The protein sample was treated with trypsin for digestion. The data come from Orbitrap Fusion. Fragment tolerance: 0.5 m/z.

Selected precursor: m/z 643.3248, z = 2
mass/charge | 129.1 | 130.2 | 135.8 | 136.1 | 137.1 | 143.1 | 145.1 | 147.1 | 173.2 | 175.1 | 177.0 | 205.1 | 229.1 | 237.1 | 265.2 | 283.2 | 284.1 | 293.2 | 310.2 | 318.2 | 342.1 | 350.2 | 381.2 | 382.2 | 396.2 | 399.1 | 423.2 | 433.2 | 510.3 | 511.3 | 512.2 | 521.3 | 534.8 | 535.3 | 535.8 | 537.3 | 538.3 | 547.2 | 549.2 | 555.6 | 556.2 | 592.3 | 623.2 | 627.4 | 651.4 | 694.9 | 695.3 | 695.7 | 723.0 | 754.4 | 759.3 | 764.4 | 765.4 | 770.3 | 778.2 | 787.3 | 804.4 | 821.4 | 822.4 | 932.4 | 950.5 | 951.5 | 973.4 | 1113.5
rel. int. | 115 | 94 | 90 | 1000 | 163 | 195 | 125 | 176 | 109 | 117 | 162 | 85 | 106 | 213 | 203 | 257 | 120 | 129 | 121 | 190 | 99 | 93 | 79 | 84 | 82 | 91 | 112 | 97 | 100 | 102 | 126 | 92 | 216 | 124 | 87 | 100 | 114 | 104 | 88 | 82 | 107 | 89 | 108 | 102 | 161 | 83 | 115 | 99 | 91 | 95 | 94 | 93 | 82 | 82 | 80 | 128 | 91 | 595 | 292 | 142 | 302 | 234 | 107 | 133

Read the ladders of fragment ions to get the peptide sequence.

The precursor has m/z 643.3248 and charge 2+, which gives a neutral mass of 1284.635 Da.

y series read C-terminus first; origin at water plus a proton (19.018):
y1 147.1: +128.1 = K/Q
y2 310.2: +163.1 = Y
y3 423.2: +113.0 = L/I
y4 537.3: +114.1 = N
y5 651.4: +114.1 = N
y6 764.4: +113.0 = L/I
y7 821.4: +57.0 = G
y8 950.5: +129.1 = E
y9 1113.5: +163.0 = Y
From the final y ion to the full peptide (MH+): 172.1 = a mass that would fit A + T, or D + G

What the steps support is [172.1]YEGLNNLY(K/Q); they leave the rest open. Mass does not tell L from I, so L stands for either.

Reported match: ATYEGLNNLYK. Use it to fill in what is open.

AT weighs 172.085, for the gap of 172.1.
Its calculated mass is 1284.635 Da, and the precursor gives 1284.635.

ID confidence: 99%
Matched peaks: y1-H2O = 129.1; immonium Y = 136.1; a2 = 145.1; y1 = 147.1; b2 = 173.2; y2-NH3 = 293.2; y2 = 310.2; b3-H2O = 318.2; y3 = 423.2; y4 = 537.3; y5 = 651.4; y6 = 764.4; y7-NH3 = 804.4; y7 = 821.4; y7 isotope = 822.4; y8-H2O = 932.4; y8 = 950.5; y8 isotope = 951.5; y9 = 1113.5